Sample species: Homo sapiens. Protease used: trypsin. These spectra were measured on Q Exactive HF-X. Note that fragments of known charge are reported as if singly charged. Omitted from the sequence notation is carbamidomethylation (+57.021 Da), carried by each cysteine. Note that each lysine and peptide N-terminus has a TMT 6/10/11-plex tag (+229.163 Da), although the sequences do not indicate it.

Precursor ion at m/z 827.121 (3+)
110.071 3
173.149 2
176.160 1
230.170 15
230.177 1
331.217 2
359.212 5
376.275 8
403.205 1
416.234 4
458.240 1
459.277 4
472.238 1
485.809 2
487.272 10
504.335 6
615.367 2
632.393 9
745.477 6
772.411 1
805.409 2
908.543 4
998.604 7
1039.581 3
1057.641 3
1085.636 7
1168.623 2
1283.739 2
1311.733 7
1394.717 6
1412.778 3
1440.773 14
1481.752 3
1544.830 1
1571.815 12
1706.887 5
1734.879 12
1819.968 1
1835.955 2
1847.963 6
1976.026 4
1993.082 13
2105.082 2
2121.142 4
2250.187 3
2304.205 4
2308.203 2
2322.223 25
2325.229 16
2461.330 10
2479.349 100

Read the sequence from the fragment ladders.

A neutral mass of 2478.341 Da follows from the precursor at m/z 827.121 with charge 3+.

In the y series, reading runs from the C-terminus and begins at water plus a proton (19.018):
y1 376.275: +357.257 = K(+229.16)
y2 504.335: +128.060 = Q
y3 632.393: +128.058 = Q
y4 745.477: +113.084 = L/I
y5 908.543: +163.066 = Y
y6 1039.581: +131.038 = M
y7 1168.623: +129.042 = E
y9 1394.717: +226.094 = maybe E + P; order not shown
y10 1481.752: +87.035 = S
y(n) 1993.082: +511.330 = a stretch that the mass alone does not identify
y(n) 2121.142: +128.060 = maybe Q, or A + G; order not shown
Last y ion to whole peptide (MH+): 358.21 = E with the terminal +229.16

The b series goes from the N-terminus, and its starting value is a proton (1.007):
b1 359.212: +358.205 = E with the terminal +229.16
b2 416.234: +57.022 = G
b3 487.272: +71.038 = A
b(n) 998.604: +511.332 = a stretch that the mass alone does not identify
b(n) 1085.636: +87.032 = S
b(n) 1311.733: +226.097 = maybe E + P; order not shown
b(n) 1440.773: +129.040 = E
b(n) 1571.815: +131.042 = M
b(n) 1734.879: +163.064 = Y
b(n) 1847.963: +113.084 = L/I
b(n) 1976.026: +128.063 = Q
Remainder from the last b ion to MH+ minus water: 485.31 = maybe K(+229.16) + Q; order not shown

Sequence with mass gaps: EGA(511.332 Da)S(226.097 Da)EMYLQQK. Leu and Ile weigh the same, so both are written L.

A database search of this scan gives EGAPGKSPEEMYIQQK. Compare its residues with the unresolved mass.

PGK(tmt) weighs 511.332, for the gap of 511.332.
PE weighs 226.095, for the gap of 226.097.
Calculated mass 2478.340 Da; observed 2478.341 Da.

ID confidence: 0.99
Peak identities:
m/z 230.170: whole tag
m/z 331.217: a1
m/z 359.212: b1
m/z 376.275: y1
m/z 416.234: b2
m/z 459.277: a3
m/z 487.272: b3
m/z 504.335: y2
m/z 615.367: y3-NH3
m/z 632.393: y3
m/z 745.477: y4
m/z 908.543: y5
m/z 998.604: b6
m/z 1039.581: y6
m/z 1057.641: a7
m/z 1085.636: b7
m/z 1168.623: y7
m/z 1283.739: a9
m/z 1311.733: b9
m/z 1394.717: y9
m/z 1412.778: a10
m/z 1440.773: b10
m/z 1481.752: y10
m/z 1571.815: b11
m/z 1706.887: a12
m/z 1734.879: b12
m/z 1819.968: a13
m/z 1847.963: b13
m/z 1976.026: b14
m/z 1993.082: y13
m/z 2121.142: y15
m/z 2479.349: p